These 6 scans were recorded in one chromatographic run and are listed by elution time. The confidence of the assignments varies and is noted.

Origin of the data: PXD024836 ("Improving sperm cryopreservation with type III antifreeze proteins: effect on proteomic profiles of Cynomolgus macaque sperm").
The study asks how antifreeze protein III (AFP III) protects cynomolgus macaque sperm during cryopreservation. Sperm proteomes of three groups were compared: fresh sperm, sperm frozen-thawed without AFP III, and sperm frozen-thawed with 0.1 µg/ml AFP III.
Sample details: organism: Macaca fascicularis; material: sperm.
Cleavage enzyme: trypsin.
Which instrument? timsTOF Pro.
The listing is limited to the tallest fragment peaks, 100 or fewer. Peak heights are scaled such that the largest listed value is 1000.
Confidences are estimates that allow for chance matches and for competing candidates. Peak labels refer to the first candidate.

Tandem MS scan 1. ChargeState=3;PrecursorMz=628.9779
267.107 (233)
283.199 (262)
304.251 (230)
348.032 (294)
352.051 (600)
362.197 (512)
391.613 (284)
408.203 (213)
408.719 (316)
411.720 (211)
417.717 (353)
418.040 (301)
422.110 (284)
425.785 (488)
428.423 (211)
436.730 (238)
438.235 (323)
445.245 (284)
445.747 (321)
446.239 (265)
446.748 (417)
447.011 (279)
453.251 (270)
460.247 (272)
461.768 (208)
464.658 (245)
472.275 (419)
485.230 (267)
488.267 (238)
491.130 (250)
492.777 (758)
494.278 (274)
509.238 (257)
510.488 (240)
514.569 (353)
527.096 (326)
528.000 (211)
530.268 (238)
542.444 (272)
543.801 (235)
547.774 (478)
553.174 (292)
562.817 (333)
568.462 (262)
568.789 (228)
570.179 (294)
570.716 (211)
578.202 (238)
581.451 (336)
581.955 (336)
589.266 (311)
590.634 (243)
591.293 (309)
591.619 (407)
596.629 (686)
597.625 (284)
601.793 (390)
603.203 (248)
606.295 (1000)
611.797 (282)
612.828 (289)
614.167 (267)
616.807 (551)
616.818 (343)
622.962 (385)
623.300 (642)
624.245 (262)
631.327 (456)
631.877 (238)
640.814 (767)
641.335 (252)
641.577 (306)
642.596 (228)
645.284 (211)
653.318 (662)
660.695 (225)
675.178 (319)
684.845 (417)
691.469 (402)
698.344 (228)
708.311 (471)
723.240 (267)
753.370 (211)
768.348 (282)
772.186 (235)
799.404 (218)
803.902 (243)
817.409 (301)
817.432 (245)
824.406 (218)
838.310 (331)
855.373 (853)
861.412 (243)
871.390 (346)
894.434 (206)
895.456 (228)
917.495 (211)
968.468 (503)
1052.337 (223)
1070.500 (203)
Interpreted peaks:
  362.197 y3 +TNK
  653.318 y5 +YQ
  768.348 y6 +D
  855.373 y7 +S
  968.468 y8 +L
  894.434 y15²⁺
  596.629 y15³⁺
  606.295 b5
  408.719 b7²⁺ +PL
  917.495 b8 +T
  616.818 b11²⁺ +LSD
  698.344 b12²⁺ +Y
  631.327 y11-H2O²⁺
  817.409 y14-NH3²⁺
  589.266 b5-NH3
  799.404 b7-NH3
  753.370 b13-H2O²⁺
  803.902 b14-H2O²⁺
  861.412 b15-NH3²⁺
  623.300 precursor-NH3³⁺
Putative IDs: {"PHENKPLTLSDYQTNK": 0.99}
Calculated monoisotopic mass: 1883.9377 Da | Cleavage: one end was not made by the enzyme | Residues whose order the peaks leave open: H2-K5, P6-L7, T14-K16

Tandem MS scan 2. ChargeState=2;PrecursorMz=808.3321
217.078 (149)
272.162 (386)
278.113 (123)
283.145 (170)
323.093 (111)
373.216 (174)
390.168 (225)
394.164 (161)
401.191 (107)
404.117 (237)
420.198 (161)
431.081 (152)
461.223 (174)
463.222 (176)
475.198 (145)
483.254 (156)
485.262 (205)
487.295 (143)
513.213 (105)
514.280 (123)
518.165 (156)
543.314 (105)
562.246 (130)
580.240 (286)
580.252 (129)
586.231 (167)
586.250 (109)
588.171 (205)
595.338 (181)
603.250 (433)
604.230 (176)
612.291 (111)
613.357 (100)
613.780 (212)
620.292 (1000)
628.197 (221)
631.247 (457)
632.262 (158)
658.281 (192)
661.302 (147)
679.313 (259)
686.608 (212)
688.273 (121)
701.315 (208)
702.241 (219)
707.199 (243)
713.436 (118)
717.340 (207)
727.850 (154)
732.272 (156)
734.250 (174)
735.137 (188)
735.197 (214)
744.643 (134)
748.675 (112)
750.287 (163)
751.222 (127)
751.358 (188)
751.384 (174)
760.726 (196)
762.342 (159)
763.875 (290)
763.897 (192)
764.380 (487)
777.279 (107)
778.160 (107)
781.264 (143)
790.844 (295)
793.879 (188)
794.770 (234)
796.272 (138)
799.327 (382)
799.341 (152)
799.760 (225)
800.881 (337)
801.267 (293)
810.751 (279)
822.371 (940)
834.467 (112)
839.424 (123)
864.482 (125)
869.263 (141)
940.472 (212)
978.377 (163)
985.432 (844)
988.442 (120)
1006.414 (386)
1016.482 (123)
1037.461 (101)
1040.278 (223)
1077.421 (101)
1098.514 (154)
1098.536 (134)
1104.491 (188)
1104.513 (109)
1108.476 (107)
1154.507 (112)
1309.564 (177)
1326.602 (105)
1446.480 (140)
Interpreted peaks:
  620.292 y6
  822.371 y8 +AM
  985.432 y9 +Y
  1098.514 y10 +L
  1326.602 y12 +NN
  404.117 b3 +C[+57.0215]EN
  518.165 b4 +N
  631.247 b5 +L
  1309.564 y12-NH3
  777.279 b6-NH3
  978.377 b8-H2O
  603.250 a5
  799.341 precursor-H2O²⁺
Putative IDs: {"C[+57.0215]ENNLYAMGTSAER": 0.75}

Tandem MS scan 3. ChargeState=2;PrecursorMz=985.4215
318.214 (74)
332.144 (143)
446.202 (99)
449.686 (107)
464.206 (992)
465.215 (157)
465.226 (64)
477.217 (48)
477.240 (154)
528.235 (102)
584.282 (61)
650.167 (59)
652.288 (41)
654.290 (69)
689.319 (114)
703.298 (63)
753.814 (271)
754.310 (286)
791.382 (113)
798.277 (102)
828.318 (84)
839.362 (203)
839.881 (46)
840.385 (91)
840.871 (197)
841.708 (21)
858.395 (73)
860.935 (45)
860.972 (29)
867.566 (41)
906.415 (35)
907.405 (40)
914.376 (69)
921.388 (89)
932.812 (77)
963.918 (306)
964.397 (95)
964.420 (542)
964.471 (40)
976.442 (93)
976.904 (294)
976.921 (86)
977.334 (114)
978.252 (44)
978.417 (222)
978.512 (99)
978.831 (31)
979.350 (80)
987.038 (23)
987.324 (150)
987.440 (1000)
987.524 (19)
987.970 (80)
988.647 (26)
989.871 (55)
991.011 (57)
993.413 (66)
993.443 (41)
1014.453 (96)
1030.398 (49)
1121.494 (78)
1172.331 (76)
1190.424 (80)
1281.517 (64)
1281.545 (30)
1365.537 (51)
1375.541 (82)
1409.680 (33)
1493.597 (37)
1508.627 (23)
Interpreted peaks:
  477.240 y4
  791.382 y6 +WQ
  906.415 y7 +D
  993.443 y8 +S
  1121.494 y9 +Q
  1281.545 y10 +C[+57.0215]
  753.814 y12²⁺ +PQ
  839.362 y13²⁺ +K[+43.0058]
  464.206 b3 +YEK[+43.0058]
  689.319 b5 +PQ
  1365.537 b10
  1493.597 b11 +Q
  446.202 b3-H2O
  976.442 precursor-H2O²⁺
  976.921 precursor-NH3²⁺
  754.310 y12²⁺ isotope
Putative IDs: {"YEK[+43.0058]PQC[+57.0215]QSDWQC[+57.0215]LGK": 0.90}
Calculated monoisotopic mass: 1968.8458 Da | Residues whose order the peaks leave open: Y1-E2, P4-Q5, C12-K15

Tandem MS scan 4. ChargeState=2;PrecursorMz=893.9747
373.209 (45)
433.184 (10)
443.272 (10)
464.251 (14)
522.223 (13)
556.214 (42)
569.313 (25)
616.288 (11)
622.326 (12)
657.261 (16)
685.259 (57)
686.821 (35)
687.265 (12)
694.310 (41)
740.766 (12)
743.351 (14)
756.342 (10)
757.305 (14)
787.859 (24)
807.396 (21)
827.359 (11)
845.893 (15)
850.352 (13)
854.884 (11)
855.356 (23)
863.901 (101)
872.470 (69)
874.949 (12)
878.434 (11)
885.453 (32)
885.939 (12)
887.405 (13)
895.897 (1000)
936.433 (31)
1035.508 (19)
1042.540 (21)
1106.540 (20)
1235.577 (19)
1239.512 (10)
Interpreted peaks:
  622.326 y11-H2O²⁺
  885.453 precursor-NH3²⁺
Putative IDs: {"HIFKLAQGEYIAPEK[+43.0058]": 0.30}

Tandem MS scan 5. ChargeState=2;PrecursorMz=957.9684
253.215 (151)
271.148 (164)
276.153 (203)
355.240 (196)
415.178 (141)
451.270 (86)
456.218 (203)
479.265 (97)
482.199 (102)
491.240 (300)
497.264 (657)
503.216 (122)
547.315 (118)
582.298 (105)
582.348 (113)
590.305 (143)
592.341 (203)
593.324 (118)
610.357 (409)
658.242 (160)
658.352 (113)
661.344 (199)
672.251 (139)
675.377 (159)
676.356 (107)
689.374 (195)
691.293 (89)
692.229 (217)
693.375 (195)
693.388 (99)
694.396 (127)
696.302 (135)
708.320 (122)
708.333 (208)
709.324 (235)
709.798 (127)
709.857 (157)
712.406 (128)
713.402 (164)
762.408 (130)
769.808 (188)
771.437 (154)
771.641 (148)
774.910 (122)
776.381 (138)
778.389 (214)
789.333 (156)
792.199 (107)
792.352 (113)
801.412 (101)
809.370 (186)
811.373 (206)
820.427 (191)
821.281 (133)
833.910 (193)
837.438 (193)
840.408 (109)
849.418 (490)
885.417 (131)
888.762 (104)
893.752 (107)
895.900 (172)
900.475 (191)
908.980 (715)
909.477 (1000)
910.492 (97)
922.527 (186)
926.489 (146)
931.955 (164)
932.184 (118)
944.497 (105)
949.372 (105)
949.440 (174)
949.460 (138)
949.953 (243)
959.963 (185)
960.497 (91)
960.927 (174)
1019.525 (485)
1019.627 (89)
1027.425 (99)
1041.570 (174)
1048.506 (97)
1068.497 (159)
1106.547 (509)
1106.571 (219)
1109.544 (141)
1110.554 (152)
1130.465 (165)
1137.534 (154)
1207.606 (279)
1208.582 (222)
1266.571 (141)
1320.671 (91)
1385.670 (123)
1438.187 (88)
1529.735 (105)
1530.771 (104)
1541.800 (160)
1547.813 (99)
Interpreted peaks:
  276.153 y2 +EK
  491.240 y4 +TN
  590.305 y5 +V
  778.389 y7 +TS
  849.418 y8 +A
  1019.525 y10 +GL
  1106.571 y11 +S
  1207.606 y12 +T
  1320.671 y13 +L
  1547.813 y15 +IN
  708.333 b6
  809.370 b7 +T
  1137.534 b11
  944.497 y9-H2O
  1530.771 y15-NH3
  497.264 b5-H3PO4
  610.357 b6-H3PO4
  691.293 b6-NH3
  792.352 b7-NH3
  1048.506 b10-H2O
  1541.800 b16-H3PO4
  1109.544 a11
  908.980 precursor-H3PO4²⁺
  949.460 precursor-NH3²⁺
  909.477 precursor-H3PO4²⁺ isotope
  949.953 precursor-NH3²⁺ isotope
  1110.554 a11 isotope
Putative IDs: {"S[+79.9663]SIINLTSGLATSVTNEK": 0.85, "SS[+79.9663]IINLTSGLATSVTNEK": 0.10}
Calculated monoisotopic mass: 1913.9347 Da | Residues whose order the peaks leave open: S1-I3, I4-N5, G9-L10, T12-S13, T15-N16, E17-K18

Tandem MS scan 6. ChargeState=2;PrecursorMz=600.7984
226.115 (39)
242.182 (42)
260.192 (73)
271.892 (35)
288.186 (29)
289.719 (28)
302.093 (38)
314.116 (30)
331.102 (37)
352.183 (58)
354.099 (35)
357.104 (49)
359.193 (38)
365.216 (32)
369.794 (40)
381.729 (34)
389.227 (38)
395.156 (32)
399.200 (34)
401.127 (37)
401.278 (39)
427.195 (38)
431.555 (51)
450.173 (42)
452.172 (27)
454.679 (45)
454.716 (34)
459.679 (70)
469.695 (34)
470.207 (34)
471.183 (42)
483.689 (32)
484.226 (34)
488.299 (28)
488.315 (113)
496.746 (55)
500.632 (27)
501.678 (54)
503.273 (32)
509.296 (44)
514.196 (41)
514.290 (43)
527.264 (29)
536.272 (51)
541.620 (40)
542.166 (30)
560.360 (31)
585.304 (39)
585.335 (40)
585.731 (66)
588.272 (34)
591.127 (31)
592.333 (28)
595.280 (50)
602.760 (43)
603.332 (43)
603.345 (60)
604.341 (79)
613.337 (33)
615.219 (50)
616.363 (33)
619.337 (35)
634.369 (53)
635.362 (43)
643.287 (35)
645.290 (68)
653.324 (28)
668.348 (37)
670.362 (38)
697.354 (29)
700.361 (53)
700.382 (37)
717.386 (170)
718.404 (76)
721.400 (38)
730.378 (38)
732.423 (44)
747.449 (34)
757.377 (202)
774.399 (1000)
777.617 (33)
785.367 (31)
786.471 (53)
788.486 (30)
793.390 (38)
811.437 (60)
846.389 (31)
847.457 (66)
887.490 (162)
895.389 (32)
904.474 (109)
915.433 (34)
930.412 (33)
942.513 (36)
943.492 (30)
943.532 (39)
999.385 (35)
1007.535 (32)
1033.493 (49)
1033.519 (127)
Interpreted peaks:
  401.278 y3 +LLR
  488.315 y4 +S
  603.345 y5 +D
  717.386 y6 +N
  359.193 y6²⁺
  774.399 y7 +G
  887.490 y8 +L
  314.116 b3 +C[+39.9949]GL
  427.195 b4 +L
  484.226 b5 +G
  585.335 y5-H2O
  700.361 y6-NH3
  757.377 y7-NH3
  895.389 b9-H2O
Putative IDs: {"C[+39.9949]GLLGNDSLLR": 0.65}